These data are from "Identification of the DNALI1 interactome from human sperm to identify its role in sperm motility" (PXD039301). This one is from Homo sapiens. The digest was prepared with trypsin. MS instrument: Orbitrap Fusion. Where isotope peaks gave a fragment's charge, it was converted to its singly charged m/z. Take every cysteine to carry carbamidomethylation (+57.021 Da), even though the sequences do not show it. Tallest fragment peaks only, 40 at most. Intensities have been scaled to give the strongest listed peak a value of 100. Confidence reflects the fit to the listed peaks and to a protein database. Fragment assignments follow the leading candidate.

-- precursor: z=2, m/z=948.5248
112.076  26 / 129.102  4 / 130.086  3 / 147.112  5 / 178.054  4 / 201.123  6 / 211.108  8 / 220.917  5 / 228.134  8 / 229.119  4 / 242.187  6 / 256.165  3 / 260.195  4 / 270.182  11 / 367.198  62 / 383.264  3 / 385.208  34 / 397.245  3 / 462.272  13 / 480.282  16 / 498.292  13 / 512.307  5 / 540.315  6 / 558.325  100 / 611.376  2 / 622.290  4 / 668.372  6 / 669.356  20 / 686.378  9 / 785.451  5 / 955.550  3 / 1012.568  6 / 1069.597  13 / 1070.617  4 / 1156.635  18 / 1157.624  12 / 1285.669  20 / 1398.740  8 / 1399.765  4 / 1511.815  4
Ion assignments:
  147.112 y1
  260.195 y2
  558.325 y6
  686.378 y7
  785.451 y8
  955.550 y10
  1012.568 y11
  1069.597 y12
  1156.635 y13
  1285.669 y14
  1398.740 y15
  1511.815 y16
  229.119 b2
  385.208 b3
  498.292 b4
  611.376 b5
  129.102 y1-H2O
  130.086 y1-NH3
  242.187 y2-H2O
  540.315 y6-H2O
  668.372 y7-H2O
  669.356 y7-NH3
  211.108 b2-H2O
  367.198 b3-H2O
  480.282 b4-H2O
  201.123 a2
  228.134 int(VQ)
  256.165 int(VK(fo))
  270.182 int(K(fo)L)
  383.264 int(K(fo)LL)
  512.307 int(K(fo)LLE)
Best match: EVK(fo)LLESGGGLVQPGGSLK
ID confidence: high, 90%
Mods: formylation on K3
Mass error: -0.7 ppm
Share of listed intensity explained: 85%
Measured neutral mass: 1895.035 Da
Residues the ladder does not order: E1-V2, G10-L11, P14-S17